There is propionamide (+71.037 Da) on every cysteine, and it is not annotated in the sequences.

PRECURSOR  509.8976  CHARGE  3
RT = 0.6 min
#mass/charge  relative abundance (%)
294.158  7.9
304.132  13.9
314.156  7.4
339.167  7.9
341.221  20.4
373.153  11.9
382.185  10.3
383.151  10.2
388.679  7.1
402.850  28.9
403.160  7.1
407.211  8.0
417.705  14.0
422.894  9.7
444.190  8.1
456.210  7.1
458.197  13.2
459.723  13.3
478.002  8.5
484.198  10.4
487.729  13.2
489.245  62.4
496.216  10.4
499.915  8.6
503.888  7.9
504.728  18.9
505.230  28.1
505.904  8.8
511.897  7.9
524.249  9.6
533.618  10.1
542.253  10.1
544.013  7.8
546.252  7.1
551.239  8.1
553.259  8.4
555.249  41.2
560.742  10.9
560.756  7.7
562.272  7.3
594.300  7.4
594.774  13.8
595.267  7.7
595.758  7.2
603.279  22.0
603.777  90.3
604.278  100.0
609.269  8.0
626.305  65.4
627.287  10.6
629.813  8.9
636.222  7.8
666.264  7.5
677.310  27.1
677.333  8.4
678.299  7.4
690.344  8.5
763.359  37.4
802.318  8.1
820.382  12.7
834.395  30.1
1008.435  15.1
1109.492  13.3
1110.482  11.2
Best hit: SSFPTCAHHGQER (confidence 0.99)
Modified residues: only the fixed ones | Mass error: +1.6 ppm | Intensity explained: 60% | Cleavages seen: 8 of 12 | Protein match: E3 ubiquitin-protein ligase HECW2 (HECW2, Q9P2P5) | Species: Homo sapiens
Peak labels: b_3-H2O at 304.132, internal PTC at 373.153, y_6²⁺ at 382.185, internal CAH at 383.151, y_7²⁺ at 417.705, internal PTCA at 444.190, internal TCAH at 484.198, y_4 at 489.245, y_8-NH3²⁺ at 496.216, parent-H2O³⁺ at 503.888, y_8²⁺ at 504.728, y_9-H2O²⁺ at 546.252, y_9²⁺ at 555.249, y_10-H2O²⁺ at 594.774, y_10-NH3²⁺ at 595.267, y_10²⁺ at 603.777, y_10²⁺ isotope at 604.278, y_5-NH3 at 609.269, y_5 at 626.305, y_11²⁺ at 677.310, y_6 at 763.359, y_7 at 834.395, y_8 at 1008.435, y_9 at 1109.492

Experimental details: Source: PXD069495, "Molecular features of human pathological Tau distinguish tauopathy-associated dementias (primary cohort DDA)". Material from Homo sapiens was analysed. Recorded for this sample: material: cerebral cortex; clinical group: Alzheimer disease; extract: sarkosyl-insoluble fraction. Digestion was done with trypsin. Tandem mass spectra were obtained on timsTOF Pro.